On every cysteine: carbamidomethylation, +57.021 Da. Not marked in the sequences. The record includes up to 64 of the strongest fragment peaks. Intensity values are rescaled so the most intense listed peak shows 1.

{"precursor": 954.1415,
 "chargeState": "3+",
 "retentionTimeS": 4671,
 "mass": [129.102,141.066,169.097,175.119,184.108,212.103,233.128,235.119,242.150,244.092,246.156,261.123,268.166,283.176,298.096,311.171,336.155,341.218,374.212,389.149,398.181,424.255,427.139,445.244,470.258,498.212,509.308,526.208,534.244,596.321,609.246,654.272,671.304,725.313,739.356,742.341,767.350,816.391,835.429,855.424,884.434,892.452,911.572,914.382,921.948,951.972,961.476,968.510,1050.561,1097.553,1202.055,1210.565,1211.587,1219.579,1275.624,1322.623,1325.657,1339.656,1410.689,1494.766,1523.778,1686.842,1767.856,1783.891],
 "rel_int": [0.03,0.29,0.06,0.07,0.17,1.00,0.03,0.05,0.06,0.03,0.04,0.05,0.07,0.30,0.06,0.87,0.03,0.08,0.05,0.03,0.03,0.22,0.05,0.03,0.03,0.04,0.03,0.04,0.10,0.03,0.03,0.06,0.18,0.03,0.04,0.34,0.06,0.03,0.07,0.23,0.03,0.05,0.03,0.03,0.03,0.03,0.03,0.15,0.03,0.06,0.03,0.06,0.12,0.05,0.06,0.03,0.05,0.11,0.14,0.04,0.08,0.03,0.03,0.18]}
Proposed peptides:
1. (carb)-PAVLQVECHPYLAQNELIAHCQAR, 99%
Calculated monoisotopic mass: 2859.3909 Da
Mass error: +4.1 ppm
Share of listed intensity explained: 86%
Bonds covered: 19 of 23
Protein match: Aldo-keto reductase family 1 member A1 (AKR1A1, P14550)
Position in protein: 180-203
Marked peaks: b(2) = 212.103, b(3) = 311.171, y(6) = 742.341, a(3) = 283.176, b(1) = 141.066, y(7) = 855.424, b(4) = 424.255, y(15) = 1783.891, y(5) = 671.304, a(2) = 184.108, y(8) = 968.510, y(12) = 1410.689, y(10) = 1211.587, y(11) = 1339.656, y(4) = 534.244, y(13) = 1523.778, VLQ internal = 341.218, y(1) = 175.119, y(20)-NH3++ = 1210.565, LQ internal = 242.150, y(21)++ = 1275.624, y(9) = 1097.553, y(5)-NH3 = 654.272, CH internal = 298.096, PY internal = 261.123, y(15)++ = 892.452, ECH internal = 427.139, HP internal = 235.119, y(3) = 374.212, y(2) = 246.156, VECH internal = 526.208, PY-CO internal = 233.128, y(5)++ = 336.155, VEC internal = 389.149, y(11)-NH3 = 1322.623, y(14) = 1686.842, y(6)-NH3 = 725.313, NE internal = 244.092, LQVE internal = 470.258, PYLA internal = 445.244, HPY internal = 398.181, y(16)-H2O++ = 951.972

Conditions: Taxonomy: Homo sapiens. Conditions of this sample: clinical group: histologically normal; time: fetal; material: brain; extract: basic reversed-phase peptide fractionation; method: basic reversed-phase fractionation, LTQ Orbitrap Elite; fraction: 19. The peptides result from digestion with trypsin. Fragmentation was done with HCD.